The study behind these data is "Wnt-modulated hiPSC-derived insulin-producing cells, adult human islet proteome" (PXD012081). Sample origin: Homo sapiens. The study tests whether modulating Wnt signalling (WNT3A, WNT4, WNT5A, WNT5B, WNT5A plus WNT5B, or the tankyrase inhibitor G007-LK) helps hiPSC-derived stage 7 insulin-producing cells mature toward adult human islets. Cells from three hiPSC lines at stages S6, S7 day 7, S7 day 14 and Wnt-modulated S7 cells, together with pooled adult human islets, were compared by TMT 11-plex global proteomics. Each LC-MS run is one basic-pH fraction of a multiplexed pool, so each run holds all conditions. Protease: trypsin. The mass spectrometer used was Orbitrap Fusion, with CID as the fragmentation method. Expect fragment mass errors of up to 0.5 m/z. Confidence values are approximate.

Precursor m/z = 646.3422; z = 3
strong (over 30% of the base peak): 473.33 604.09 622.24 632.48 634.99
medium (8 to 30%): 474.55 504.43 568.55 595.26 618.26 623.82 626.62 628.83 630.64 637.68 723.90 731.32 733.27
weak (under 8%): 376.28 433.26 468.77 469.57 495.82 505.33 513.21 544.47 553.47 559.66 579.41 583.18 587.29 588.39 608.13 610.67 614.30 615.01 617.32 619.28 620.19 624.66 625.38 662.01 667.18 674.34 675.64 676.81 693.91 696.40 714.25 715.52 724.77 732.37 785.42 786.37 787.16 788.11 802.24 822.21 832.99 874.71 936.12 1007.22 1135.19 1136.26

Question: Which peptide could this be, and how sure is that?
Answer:
  [TMT6plex]-TESFQNAQAGSNPK[TMT6plex] 99%

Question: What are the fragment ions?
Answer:
* 376.28 = y1
* 473.33 = y2
* 504.43 = b7^2+
* 568.55 = b8^2+
* 587.29 = y3
* 595.26 = b9-H2O^2+ or b9-NH3^2+
* 604.09 = b9^2+
* 622.24 = y10^2+
* 632.48 = b10^2+
* 674.34 = y4
* 723.90 = b12-H2O^2+
* 731.32 = y5
* 732.37 = y5 13C
* 733.27 = b12^2+

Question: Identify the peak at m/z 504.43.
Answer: Peak at m/z 504.43, assigned b7^2+: the first 7 residues (TESFQNA), charge 2+.

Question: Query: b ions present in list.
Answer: b7, b8, b9, b10 and b12.

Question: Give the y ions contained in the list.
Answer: y1, y2, y3, y4, y5 and y10.

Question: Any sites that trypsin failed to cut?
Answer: Missed cleavages: none.